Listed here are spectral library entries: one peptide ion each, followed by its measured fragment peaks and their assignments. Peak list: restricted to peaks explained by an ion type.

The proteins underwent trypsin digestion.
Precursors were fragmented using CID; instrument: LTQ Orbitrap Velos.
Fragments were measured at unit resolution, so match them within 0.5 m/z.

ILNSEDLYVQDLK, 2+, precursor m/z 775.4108
	260.18|11% <y2>
	341.29|8% <b3>
	357.25|5% <y3-H2O>
	375.29|19% <y3>
	428.26|8% <b4>
	485.29|15% <y4-H2O>
	503.30|45% <y4>
	504.29|10% <y4 13C>
	539.38|7% <b5-H2O>
	540.30|7% <b5-NH3>
	557.32|7% <b5>
	602.39|79% <y5>
	603.39|14% <y5 13C>
	653.55|34% <y11-H2O^2>
	655.39|14% <b6-NH3>
	662.55|22% <y11^2>
	672.24|15% <b6>
	719.01|15% <y12^2>
	878.53|39% <y7>
	879.59|9% <y7 13C>
	930.45|6% <b8-H2O>
	931.51|22% <b8-NH3>
	932.47|6% <b8-NH3 13C>
	948.51|16% <b8>
	949.53|6% <b8 13C>
	993.55|100% <y8>
	994.58|36% <y8 13C>
	1029.55|5% <b9-H2O>
	1047.59|16% <b9>
	1048.51|11% <b9 13C>
	1105.69|5% <y9-NH3>
	1122.63|30% <y9>
	1123.62|15% <y9 13C>
	1175.72|9% <b10>
	1209.70|41% <y10>
	1210.69|21% <y10 13C>
	1290.77|7% <b11>
	1305.66|9% <y11-H2O>
	1306.68|11% <y11-NH3>
	1323.67|68% <y11>
	1324.67|33% <y11 13C>
Probability correct: 0.99